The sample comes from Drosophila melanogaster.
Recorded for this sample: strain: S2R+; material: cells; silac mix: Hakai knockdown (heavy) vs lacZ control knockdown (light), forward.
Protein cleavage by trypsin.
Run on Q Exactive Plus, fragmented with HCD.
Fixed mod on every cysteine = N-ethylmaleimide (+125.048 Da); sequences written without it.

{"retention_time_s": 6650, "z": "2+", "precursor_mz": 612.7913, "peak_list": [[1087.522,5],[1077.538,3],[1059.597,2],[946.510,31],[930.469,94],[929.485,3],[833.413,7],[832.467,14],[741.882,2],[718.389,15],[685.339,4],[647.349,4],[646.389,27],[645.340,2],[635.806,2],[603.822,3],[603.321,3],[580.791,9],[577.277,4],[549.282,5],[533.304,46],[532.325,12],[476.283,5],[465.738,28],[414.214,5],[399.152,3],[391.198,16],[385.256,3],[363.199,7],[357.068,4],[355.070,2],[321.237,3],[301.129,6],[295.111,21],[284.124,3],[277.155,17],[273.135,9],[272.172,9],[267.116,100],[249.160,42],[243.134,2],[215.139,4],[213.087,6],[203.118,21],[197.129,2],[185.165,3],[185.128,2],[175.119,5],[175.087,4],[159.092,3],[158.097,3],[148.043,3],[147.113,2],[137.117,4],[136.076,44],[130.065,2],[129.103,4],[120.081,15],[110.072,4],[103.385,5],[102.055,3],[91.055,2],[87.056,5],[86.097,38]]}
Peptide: M(+15.99)FPDADFLPR
Chance of being right: 0.99
Not ruled out: -
Calculated monoisotopic mass: 1223.5645 Da | Precursor error: +2.9 ppm | Matched intensity: 49% | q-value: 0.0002 | Protein match: Rab proteins geranylgeranyltransferase component A (Rep, Q9V8W3) | Organism: Drosophila melanogaster | Measured neutral mass: 1223.568 Da | Residues whose order the peaks leave open: none
Identified fragments: 267.116 is a2 | 930.469 is y8 | 86.097 is immonium L/I | 465.738 is y8++ | 295.111 is b2 | 718.389 is y6 | 120.081 is immonium F | 532.325 is y4 | 580.791 is precursor-CH4SO++ | 272.172 is y2 | 833.413 is y7 | 213.087 is internal PD | 175.119 is y1 | 647.349 is y5 | 399.152 is internal PDAD | 1077.538 is y9 | 385.256 is y3 | 284.124 is internal PDA
Apparently also in the isolation window: YLNWIGISTR, charge 2, m/z 611.83; its peaks: 277.155 is b2 | 363.199 is y3 | 391.198 is b3 | 476.283 is y4 | 533.304 is y5 | 577.277 is b4 | 646.389 is y6 | 832.467 is y7 | 946.510 is y8 | 1059.597 is y9